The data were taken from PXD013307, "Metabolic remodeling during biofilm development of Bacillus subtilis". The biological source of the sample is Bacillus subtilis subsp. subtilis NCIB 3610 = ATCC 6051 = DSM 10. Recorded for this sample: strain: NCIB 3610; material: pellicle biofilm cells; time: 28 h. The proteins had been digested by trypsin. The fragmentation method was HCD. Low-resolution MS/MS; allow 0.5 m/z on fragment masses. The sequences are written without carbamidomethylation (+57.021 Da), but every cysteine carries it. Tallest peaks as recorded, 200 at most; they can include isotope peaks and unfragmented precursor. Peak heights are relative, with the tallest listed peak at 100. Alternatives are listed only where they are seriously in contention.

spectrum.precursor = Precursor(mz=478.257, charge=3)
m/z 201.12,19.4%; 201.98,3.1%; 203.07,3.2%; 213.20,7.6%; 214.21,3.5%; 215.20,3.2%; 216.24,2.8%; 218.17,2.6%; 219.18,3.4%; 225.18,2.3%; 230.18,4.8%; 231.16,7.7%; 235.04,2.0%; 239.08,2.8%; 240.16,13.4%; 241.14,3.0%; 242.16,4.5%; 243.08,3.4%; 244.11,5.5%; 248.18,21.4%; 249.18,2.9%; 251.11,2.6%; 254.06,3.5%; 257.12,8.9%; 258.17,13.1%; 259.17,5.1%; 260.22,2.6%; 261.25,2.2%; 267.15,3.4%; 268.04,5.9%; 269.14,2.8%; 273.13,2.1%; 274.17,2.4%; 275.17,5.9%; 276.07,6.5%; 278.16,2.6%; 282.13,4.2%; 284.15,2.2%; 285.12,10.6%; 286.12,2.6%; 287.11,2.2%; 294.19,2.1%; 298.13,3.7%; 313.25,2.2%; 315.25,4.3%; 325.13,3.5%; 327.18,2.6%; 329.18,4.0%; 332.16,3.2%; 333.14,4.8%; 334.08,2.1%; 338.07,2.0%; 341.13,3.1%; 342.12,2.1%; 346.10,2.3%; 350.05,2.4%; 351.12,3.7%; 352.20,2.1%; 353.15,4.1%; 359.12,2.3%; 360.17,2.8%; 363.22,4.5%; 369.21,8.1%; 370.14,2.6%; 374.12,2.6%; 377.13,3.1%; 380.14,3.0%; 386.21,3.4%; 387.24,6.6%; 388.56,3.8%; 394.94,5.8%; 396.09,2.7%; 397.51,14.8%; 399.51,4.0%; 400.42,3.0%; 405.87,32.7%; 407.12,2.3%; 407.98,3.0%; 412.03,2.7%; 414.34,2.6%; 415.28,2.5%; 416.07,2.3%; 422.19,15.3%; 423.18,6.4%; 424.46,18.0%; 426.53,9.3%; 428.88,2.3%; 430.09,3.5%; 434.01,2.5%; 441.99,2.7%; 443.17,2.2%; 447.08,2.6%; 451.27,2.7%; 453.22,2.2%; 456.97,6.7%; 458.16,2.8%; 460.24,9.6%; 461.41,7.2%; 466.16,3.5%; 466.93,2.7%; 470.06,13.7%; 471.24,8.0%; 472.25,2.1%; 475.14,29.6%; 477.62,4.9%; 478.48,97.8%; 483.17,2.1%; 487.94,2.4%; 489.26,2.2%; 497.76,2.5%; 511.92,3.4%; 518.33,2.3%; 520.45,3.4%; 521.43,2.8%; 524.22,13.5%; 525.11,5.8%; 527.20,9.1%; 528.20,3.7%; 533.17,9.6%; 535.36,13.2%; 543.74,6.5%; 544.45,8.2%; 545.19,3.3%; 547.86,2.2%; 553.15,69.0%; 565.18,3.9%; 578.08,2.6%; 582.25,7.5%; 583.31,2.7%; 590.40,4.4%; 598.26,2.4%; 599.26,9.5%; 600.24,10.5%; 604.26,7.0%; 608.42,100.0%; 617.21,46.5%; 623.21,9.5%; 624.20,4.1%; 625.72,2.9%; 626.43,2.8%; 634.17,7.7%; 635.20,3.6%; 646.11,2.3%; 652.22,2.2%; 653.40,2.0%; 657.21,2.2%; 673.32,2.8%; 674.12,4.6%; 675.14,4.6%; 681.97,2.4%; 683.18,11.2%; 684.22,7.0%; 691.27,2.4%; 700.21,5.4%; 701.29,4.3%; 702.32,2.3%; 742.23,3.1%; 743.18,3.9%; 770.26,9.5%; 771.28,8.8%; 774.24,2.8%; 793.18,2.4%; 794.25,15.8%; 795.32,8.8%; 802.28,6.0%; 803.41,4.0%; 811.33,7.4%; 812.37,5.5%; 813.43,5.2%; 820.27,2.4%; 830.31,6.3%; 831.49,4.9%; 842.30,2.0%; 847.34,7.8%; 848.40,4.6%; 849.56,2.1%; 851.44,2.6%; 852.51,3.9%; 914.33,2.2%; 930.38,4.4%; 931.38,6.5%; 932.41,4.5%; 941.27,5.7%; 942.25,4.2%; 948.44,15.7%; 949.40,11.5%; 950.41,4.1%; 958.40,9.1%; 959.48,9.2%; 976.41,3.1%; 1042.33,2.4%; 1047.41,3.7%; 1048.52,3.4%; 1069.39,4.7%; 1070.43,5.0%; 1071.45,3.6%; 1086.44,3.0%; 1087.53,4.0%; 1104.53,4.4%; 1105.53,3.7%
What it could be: {"SLQGVTGRPDFQK": "99%"}
Modified residues: none | Chemical formula: C62H101N19O20 | Calculated mass: 1431.7470 Da | Intensity explained: 22% | Bonds covered: 7 of 12 | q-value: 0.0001 | Protein: Replicative helicase loader DnaI (dnaI, P06567) | Protein positions: 7-19 | Taxon: Bacillus subtilis
Fragment ions:
201.12: b(2)
257.12: y(2)-18
258.17: y(2)-17 or y(6)-18(3+)
275.17: y(2)
329.18: b(3)
369.21: b(4)-17 or y(10)(3+)
386.21: b(4)
422.19: y(3)
424.46: y(7)(2+)
475.14: y(8)(2+)
524.22: y(9)(2+)
553.15: y(10)(2+)
617.21: y(11)(2+)
948.44: y(8)
949.40: y(8) isotope
1104.53: y(10)
1105.53: y(10) isotope